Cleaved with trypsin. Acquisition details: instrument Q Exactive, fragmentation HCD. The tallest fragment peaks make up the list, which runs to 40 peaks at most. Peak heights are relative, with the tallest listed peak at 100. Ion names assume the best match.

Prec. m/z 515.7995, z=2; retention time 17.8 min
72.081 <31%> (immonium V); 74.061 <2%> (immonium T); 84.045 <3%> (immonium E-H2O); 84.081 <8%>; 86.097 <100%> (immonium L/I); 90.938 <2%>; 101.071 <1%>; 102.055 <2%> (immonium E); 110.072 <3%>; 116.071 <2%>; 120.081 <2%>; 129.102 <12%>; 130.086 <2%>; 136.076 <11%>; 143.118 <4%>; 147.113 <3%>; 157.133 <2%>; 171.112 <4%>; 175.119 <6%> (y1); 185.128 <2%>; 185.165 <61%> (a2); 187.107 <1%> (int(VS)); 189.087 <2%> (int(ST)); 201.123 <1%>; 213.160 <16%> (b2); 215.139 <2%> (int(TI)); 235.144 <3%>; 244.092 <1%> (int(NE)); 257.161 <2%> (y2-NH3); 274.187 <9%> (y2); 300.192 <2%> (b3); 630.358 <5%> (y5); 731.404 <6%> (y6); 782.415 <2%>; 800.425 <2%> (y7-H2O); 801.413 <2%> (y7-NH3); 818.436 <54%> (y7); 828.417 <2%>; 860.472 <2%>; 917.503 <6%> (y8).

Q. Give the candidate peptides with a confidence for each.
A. IVSTINEVR
Chance of being right: 99%
Lower-ranked matches: -